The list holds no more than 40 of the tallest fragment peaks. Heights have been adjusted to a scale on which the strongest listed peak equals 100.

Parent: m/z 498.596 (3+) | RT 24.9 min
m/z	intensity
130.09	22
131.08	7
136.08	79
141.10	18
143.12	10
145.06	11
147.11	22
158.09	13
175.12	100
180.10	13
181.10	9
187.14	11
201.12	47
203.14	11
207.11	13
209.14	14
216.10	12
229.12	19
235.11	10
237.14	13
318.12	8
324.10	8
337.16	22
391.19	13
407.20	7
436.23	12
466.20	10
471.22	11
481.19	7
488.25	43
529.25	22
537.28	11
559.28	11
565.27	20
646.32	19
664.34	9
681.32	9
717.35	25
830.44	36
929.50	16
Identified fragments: 158.09 (y1-NH3) | 175.12 (y1) | 201.12 (a2) | 209.14 (internal HV-CO) | 229.12 (b2) | 237.14 (internal HV) | 337.16 (internal AQH) | 391.19 (y3) | 436.23 (internal AQHV) | 466.20 (internal EAQH) | 471.22 (y4-NH3) | 488.25 (y4) | 537.28 (a5) | 559.28 (y5) | 565.27 (b5) | 646.32 (y6) | 664.34 (b6) | 717.35 (y7) | 830.44 (y8) | 929.50 (y9)
Plausible peptides:
#1 VEAQHVLASAPTDR | 99%
PTMs: none | Formula: C63H104N20O22 | Bond coverage: 9 of 13 | Precursor neutral mass: 1492.766 Da | Residues whose order the peaks leave open: V1-E2, A3-H5, T12-D13

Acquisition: Taxonomy: Equus caballus. Sample details: material: synovial fluid; health: healthy; collection: post mortem, abattoir; extract: ProteoMiner low-abundance protein enrichment, on-bead tryptic digest. Protease: trypsin. Analysis was carried out on Q Exactive.